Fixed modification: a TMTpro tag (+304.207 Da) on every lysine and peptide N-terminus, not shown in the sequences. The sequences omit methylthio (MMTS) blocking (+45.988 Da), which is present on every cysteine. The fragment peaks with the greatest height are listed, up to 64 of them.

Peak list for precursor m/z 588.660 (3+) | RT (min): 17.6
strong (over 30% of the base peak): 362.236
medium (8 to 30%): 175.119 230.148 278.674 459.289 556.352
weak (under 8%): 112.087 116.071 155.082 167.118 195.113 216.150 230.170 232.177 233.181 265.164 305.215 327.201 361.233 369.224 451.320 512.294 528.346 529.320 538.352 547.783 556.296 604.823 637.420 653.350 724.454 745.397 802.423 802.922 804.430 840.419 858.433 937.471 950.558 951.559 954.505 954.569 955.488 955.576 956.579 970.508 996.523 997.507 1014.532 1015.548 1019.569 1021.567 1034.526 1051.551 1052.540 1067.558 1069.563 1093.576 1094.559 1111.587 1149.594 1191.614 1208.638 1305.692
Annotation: 175.119: y1, 529.320: y4, 265.164: y4++, 745.397: y6, 1014.532: y9, 1111.587: y10, 556.296: y10++, 1208.638: y11, 604.823: y11++, 1305.692: y12, 653.350: y12++, 362.236: b1, 459.289: b2, 512.294: y4-NH3, 996.523: y9-H2O, 997.507: y9-NH3, 1093.576: y10-H2O, 1094.559: y10-NH3, 547.783: y10-NH3++, 1191.614: y11-NH3, 528.346: a3, 167.118: int. PP-CO, 195.113: int. PP, 112.087: imm. R-NH3, 305.215: intact tag
Assignment: GPPPPPTASEPTRR (prob. 99%)
Modified residues: only the fixed ones
Chemical formula: C71[13C]7H127N21[15N]2O23
Explained intensity: 57%
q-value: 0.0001
Source protein: Transcription elongation regulator 1 (TCERG1, O14776)
Location: 1082-1095
Organism: Homo sapiens
Measured neutral mass: 1762.958 Da
Order not shown by the fragments: P6-A8, S9-E10, P11-R13

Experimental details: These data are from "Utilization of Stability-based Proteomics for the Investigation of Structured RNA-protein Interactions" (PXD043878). The sample under study is from Homo sapiens. Sample conditions: strain: LNCaP; material: nuclear lysate. Digestion was done with trypsin. Acquisition details: instrument Orbitrap Exploris 480, fragmentation HCD.